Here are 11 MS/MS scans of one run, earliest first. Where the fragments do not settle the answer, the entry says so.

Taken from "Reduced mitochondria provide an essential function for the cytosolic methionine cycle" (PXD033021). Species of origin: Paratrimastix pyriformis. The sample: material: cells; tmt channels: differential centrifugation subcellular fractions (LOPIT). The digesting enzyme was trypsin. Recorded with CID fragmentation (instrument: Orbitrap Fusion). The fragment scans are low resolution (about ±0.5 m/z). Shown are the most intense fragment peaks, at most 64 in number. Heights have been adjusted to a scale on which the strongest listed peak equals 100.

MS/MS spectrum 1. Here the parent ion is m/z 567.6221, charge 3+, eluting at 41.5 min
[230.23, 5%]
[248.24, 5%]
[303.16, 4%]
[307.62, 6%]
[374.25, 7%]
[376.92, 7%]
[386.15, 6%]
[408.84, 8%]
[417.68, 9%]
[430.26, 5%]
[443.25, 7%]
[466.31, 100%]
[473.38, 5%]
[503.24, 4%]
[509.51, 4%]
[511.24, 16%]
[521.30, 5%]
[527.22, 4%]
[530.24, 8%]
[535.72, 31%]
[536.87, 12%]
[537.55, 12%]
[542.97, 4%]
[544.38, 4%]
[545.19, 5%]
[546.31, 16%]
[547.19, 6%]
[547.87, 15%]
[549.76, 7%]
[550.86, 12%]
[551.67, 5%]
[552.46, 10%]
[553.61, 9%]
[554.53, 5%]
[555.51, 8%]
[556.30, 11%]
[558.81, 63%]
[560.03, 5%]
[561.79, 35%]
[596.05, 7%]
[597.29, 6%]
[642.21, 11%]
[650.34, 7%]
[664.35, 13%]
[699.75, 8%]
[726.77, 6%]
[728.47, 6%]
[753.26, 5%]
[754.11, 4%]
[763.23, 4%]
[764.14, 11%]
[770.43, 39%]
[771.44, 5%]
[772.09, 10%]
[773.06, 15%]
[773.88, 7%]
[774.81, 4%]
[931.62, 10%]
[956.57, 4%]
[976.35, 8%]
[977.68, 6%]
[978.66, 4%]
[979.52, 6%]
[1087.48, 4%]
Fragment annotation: 466.31: b6^2; 770.43: y6; 561.79: precursor-18^3; 535.72: y9-18^2 or y9-17^2; 511.24: y4; 664.35: b9^2; 764.14: b11^2; 642.21: y5; 931.62: b6; 530.24: b7^2; 596.05: b8^2; 374.25: y3; 728.47: b4-17; 771.44: y6 iso1; 956.57: y8; 544.38: y9^2; 1087.48: y9; 303.16: y2
Candidate: [TMT6plex]-RVEMADQMHAQR 99%
Chemical formula: C66[13C]4H118N23[15N]O21S2
Intensity explained: 45%
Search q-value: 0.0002
Measured neutral mass: 1699.844 Da

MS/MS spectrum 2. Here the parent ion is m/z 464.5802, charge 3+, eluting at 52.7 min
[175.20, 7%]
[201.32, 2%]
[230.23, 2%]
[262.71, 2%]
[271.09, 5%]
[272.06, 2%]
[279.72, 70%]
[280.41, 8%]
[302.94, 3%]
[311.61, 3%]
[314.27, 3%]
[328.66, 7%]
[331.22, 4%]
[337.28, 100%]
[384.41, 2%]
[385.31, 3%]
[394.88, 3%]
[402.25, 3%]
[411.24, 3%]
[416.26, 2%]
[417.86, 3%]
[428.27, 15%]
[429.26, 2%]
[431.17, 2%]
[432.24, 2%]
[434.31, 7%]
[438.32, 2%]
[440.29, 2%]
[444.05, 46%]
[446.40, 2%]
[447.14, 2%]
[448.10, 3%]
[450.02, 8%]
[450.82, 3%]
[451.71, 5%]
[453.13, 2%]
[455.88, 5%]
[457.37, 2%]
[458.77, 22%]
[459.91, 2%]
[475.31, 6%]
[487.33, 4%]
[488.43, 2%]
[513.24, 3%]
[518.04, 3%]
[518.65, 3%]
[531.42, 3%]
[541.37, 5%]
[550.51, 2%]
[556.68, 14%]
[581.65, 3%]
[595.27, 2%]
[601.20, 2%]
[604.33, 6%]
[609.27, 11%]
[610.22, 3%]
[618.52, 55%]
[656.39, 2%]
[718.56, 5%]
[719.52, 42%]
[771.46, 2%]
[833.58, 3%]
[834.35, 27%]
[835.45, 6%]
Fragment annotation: 337.28: y5^2; 279.72: y4^2; 719.52: b4; 834.35: b5; 458.77: precursor-18^3; 428.27: y3-17; 609.27: b8^2; 175.20: y1; 604.33: b3; 835.45: b5 iso1; 394.88: y6^2; 429.26: y3-17 iso1
Candidate: [TMT6plex]-TLC[Carbamidomethyl]DDLNRR 99%
Chemical formula: C53[13C]4H99N18[15N]O19S
Intensity explained: 53%
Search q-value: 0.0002
Measured neutral mass: 1390.719 Da

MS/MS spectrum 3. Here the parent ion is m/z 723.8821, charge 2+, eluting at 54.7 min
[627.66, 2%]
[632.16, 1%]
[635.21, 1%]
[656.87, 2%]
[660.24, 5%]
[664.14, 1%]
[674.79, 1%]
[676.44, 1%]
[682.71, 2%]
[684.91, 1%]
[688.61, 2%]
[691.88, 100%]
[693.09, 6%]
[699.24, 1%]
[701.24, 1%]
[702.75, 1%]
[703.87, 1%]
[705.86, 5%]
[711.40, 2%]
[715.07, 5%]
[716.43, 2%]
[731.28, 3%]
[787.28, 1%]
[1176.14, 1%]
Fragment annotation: 715.07: precursor-18^2; 660.24: b6; 731.28: b7; 716.43: y6
Candidate: [TMT6plex]-ASSGGAAPPM[Oxidation]LSR 60%
Measured neutral mass: 1445.750 Da

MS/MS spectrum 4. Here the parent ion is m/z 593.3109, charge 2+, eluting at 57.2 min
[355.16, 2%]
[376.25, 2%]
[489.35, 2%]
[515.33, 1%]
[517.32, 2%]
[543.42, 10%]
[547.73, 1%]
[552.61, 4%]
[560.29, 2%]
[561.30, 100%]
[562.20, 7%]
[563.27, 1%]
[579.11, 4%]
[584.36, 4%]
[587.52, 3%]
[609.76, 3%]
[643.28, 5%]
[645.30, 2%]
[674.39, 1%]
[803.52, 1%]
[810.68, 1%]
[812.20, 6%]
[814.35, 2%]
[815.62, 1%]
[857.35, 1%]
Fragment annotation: 543.42: b3; 643.28: y5; 584.36: precursor-18^2
Candidate: [TMT6plex]-VVDM[Oxidation]SAYR 90%
Chemical formula: C48[13C]4H85N12[15N]O16S
Intensity explained: 11%
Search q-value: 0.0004
Measured neutral mass: 1184.607 Da

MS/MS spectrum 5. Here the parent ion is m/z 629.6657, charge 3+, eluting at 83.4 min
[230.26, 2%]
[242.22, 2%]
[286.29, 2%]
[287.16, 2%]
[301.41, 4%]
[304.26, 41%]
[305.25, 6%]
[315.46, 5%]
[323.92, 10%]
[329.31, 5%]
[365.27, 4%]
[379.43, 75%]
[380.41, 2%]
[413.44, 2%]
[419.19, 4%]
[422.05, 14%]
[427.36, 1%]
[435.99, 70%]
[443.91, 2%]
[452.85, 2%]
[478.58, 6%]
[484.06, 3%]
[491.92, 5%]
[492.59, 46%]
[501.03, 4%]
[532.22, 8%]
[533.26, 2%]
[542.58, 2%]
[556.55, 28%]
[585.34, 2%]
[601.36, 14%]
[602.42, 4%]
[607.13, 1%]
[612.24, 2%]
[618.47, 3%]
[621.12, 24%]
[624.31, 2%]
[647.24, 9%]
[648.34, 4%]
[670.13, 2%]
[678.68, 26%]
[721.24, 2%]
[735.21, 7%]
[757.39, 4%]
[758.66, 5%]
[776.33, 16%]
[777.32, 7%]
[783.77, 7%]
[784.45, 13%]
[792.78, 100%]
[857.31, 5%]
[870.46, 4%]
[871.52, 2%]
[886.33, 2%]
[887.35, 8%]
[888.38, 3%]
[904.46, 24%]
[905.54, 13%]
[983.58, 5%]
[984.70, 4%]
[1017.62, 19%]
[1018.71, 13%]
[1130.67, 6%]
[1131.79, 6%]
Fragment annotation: 792.78: b11^2; 379.43: b4^2; 435.99: b5^2; 492.59: b6^2; 304.26: y2; 556.55: b7^2; 678.68: b9^2; 904.46: y7; 621.12: b8^2 or y10-18^2; 1017.62: y8; 776.33: y6; 601.36: a3; 1018.71: y8 iso1; 905.54: y7 iso1; 647.24: y5; 532.22: y4; 777.32: y6 iso1; 735.21: b10^2; 1130.67: y9; 1131.79: y9 iso1; 329.31: b1; 983.58: b6; 870.46: b5; 757.39: b4; 301.41: a1; 419.19: y3; 648.34: y5 iso1; 871.52: b5 iso1; 533.26: y4 iso1
Candidate: [TMT6plex]-VYHQLLQEDIDER 99%
Chemical formula: C80[13C]4H132N21[15N]O27
Intensity explained: 81%
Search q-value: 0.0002
Measured neutral mass: 1885.975 Da

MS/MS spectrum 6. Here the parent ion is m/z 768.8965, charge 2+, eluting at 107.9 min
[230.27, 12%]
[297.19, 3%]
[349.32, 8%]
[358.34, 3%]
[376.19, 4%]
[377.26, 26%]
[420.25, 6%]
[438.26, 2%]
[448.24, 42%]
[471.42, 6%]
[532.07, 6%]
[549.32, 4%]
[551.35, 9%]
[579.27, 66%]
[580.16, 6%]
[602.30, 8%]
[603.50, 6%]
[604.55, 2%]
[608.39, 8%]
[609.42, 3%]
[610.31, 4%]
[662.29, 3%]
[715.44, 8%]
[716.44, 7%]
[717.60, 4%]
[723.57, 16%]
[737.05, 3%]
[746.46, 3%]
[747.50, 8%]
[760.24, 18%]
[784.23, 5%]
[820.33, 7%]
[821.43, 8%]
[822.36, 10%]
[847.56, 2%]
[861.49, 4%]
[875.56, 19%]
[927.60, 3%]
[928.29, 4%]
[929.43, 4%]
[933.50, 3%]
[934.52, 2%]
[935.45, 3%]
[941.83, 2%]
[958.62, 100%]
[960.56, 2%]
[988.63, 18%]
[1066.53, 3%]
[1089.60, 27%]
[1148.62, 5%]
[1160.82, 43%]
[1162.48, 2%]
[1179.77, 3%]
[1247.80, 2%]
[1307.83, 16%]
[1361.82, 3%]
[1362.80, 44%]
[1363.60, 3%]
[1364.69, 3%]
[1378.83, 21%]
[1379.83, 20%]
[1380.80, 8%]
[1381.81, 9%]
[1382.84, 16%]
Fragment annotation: 958.62: y8; 579.27: b3; 1362.80: b10; 1160.82: y10; 448.24: b2; 1089.60: y9; 377.26: b1; 875.56: b6; 760.24: precursor-18^2; 988.63: b7; 551.35: a3; 349.32: a1; 747.50: b5; 420.25: a2; 580.16: b3 iso1; 1148.62: b8; 549.32: y4; 861.49: y7; 662.29: y5; 960.56: a7; 1247.80: b9; 847.56: a6
Candidate: [TMT6plex]-FAMPAQIC[Carbamidomethyl]VDR 99%
Chemical formula: C64[13C]4H110N17[15N]O18S2
Intensity explained: 63%
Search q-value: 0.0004
Measured neutral mass: 1535.778 Da

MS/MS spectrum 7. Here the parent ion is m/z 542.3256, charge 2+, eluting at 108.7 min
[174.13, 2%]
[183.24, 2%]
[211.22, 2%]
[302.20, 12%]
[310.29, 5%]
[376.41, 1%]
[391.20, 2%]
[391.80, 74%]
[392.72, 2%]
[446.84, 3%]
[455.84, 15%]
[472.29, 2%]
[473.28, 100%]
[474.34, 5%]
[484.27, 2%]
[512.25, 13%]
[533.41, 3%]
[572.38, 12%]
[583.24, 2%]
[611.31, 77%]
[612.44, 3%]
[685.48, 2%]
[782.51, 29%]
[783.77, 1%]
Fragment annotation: 473.28: y2; 611.31: b5; 391.80: y5^2; 782.51: y5; 455.84: y6^2; 512.25: b4; 302.20: b2; 572.38: y3; 474.34: y2 iso1; 612.44: b5 iso1; 533.41: precursor-18^2; 174.13: b1; 583.24: a5; 685.48: y4
Candidate: [Acetyl]-MQPIVPK[TMT6plex] 99%
Chemical formula: C47[13C]4H87N10[15N]O12S
Intensity explained: 95%
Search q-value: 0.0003
Measured neutral mass: 1082.637 Da

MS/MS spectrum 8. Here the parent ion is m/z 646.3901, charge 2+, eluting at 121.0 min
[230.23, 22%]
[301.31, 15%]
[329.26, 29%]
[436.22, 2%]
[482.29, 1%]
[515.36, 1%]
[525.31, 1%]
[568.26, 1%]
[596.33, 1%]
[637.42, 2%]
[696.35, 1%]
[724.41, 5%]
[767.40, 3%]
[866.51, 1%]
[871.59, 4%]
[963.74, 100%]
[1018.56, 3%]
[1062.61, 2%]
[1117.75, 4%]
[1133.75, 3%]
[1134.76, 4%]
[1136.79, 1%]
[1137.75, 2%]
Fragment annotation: 963.74: y8; 329.26: b1; 301.31: a1; 724.41: b5; 871.59: b6; 1117.75: b8; 1018.56: b7; 767.40: y6; 637.42: precursor-18^2; 866.51: y7; 525.31: b3; 596.33: b4
Candidate: [TMT6plex]-VPVAQFFVR 99%
Chemical formula: C60[13C]4H99N14[15N]O13
Intensity explained: 80%
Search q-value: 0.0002
Measured neutral mass: 1290.766 Da

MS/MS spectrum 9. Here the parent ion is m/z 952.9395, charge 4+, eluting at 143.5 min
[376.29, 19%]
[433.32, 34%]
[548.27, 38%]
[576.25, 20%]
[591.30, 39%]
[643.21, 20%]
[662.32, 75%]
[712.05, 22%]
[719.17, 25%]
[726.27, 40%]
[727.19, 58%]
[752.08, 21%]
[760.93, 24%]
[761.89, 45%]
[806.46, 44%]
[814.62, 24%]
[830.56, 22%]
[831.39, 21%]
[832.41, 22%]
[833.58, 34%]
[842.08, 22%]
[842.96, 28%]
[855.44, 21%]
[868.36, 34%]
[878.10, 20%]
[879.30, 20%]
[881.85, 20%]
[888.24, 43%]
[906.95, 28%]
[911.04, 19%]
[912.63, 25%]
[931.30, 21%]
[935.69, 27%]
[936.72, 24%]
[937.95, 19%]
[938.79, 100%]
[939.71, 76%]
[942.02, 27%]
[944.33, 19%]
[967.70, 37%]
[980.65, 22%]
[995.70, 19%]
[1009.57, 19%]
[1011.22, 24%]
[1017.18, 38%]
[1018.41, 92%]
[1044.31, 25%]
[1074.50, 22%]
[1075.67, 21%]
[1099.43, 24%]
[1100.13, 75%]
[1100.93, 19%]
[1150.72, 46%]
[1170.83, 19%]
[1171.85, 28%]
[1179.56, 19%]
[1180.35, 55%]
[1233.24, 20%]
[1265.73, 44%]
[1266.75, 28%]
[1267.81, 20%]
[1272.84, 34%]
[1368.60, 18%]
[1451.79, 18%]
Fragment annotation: 938.79: y17^2; 1018.41: y19^2; 662.32: y4; 1150.72: b8; 1265.73: b9; 591.30: b3; 548.27: y3; 967.70: y18^2; 1272.84: y22^2; 433.32: y2; 1266.75: b9 iso1; 1099.43: y20^2; 980.65: b6; 832.41: y6; 1074.50: y8; 879.30: b5; 1179.56: y21^2; 376.29: y1; 995.70: b15^2; 1451.79: b10
Candidate: [TMT6plex]-ETMQC[Carbamidomethyl]TGLDWC[Carbamidomethyl]YTGGDC[Carbamidomethyl]AGSAAIIEAVNDGK[TMT6plex] 99%
Chemical formula: C153[13C]8H252N40[15N]2O56S4
Intensity explained: 37%
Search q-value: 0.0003
Measured neutral mass: 3807.729 Da

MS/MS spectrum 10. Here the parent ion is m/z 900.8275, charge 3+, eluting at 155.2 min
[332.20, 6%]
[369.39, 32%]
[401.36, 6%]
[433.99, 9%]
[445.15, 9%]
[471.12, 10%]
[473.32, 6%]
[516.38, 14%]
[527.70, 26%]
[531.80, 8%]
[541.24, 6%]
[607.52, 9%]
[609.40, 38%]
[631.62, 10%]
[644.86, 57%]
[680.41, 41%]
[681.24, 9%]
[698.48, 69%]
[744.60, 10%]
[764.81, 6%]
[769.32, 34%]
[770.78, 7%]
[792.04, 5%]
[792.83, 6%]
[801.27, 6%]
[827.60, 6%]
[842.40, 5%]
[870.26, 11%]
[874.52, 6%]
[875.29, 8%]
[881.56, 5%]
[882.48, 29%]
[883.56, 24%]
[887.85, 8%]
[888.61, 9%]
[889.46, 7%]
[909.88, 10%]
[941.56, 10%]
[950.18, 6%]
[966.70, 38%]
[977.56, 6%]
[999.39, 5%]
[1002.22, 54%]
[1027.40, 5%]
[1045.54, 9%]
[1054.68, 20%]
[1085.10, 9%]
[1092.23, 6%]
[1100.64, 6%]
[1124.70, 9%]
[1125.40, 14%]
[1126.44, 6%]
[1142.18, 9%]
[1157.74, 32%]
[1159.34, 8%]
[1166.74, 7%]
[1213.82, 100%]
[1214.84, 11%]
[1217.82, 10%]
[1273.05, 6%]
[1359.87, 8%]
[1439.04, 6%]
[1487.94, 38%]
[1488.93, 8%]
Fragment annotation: 1213.82: y11; 698.48: y6; 1002.22: b16^2; 680.41: y6-18 or b10^2; 1487.94: b11; 966.70: b15^2; 769.32: y7; 1157.74: b19-18^2; 369.39: y3; 882.48: y8; 1054.68: b7; 1214.84: y11 iso1; 1217.82: b8; 909.88: b14^2; 941.56: b6; 744.60: b11^2; 1045.54: y9; 607.52: y11^2; 1359.87: b10; 1488.93: b11 iso1; 1166.74: b19^2; 1092.23: b18-18^2
Candidate: [TMT6plex]-IVQLEELYAAQPAYLAPTMPPR 90%
Chemical formula: C122[13C]4H199N28[15N]O34S
Intensity explained: 58%
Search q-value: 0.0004
Measured neutral mass: 2699.461 Da

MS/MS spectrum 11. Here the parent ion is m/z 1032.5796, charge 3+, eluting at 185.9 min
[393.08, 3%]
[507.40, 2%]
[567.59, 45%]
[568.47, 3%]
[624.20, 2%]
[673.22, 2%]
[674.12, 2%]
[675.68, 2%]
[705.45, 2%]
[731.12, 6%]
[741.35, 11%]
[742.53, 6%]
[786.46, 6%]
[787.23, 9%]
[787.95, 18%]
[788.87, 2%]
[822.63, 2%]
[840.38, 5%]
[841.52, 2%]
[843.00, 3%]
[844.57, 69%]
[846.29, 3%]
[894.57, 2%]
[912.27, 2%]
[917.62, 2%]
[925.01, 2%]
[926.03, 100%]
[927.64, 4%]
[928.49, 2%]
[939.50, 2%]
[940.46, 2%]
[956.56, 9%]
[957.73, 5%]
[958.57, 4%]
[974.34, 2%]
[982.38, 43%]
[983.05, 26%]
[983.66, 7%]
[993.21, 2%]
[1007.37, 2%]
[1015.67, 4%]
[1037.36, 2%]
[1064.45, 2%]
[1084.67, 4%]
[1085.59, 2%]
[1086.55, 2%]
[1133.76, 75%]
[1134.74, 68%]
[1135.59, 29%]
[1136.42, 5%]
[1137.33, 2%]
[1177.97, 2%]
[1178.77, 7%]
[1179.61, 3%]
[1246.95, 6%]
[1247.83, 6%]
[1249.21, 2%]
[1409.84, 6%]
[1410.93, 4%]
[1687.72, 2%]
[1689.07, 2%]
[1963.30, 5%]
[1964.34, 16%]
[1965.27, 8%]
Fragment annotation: 1133.76: y10; 1134.74: y10 iso1; 567.59: y10^2; 982.38: b16^2; 741.35: y6; 787.23: b13^2; 956.56: b7; 1246.95: y11; 1409.84: y12; 742.53: y6 iso1; 786.46: b5; 1247.83: y11 iso1; 840.38: y7; 957.73: b7 iso1; 1410.93: y12 iso1; 1084.67: b9; 939.50: y8; 1085.59: b9 iso1; 841.52: y7 iso1; 940.46: y8 iso1
Candidate: [TMT6plex]-ALC[Carbamidomethyl]VLGLGAC[Carbamidomethyl]TDLIYLPPVVPVELQR 90%
Chemical formula: C138[13C]4H236N33[15N]O38S2
Intensity explained: 46%
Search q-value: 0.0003
Measured neutral mass: 3094.717 Da